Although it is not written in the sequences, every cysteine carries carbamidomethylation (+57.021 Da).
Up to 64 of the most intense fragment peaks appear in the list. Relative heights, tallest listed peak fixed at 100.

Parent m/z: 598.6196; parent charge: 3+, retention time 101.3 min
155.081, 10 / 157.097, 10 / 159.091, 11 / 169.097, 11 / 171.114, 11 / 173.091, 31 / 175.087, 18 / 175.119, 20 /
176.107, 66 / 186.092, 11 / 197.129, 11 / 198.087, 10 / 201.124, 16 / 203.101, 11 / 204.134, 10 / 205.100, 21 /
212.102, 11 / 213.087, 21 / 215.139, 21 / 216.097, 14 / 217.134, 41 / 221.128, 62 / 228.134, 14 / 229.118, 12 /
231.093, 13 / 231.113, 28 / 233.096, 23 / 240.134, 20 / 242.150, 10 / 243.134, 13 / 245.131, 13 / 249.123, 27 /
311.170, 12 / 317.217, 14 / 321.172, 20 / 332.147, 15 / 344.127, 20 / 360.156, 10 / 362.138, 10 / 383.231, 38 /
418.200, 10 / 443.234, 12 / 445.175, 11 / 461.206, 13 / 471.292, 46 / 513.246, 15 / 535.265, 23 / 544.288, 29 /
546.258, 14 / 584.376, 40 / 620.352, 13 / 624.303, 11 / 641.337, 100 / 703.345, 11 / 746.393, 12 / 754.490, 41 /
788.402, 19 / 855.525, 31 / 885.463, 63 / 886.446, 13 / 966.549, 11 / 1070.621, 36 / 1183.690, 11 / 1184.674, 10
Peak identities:
ion	m/z
y1	175.119
y4	418.200
y5	546.258
b2	229.118
b6	703.345
a2	201.124
Top candidate: LDVVEM(ox)LDGLM(ox)QGADR
Posterior probability: 90%
Mods: oxidation on M6 and oxidation on M11 | Elemental formula: C73H124N20O28S2 | Monoisotopic mass: 1792.8335 Da | Precursor mass error: +1.9 ppm | Bond coverage: 5 of 15 | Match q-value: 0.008 | Protein match: Dihydrolipoyl dehydrogenase (lpdA, Q1LP41) | Protein's organism: Cupriavidus metallidurans

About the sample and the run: The specimen is from Cupriavidus metallidurans CH34. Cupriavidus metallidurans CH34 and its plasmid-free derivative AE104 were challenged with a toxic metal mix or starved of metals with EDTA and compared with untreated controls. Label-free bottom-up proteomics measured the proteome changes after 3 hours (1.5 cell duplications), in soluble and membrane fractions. Sample conditions: medium: Tris-buffered mineral salt medium with sodium gluconate. Enzymatic digestion was performed using trypsin. Note that the data were acquired on Orbitrap Exploris 480 with HCD fragmentation.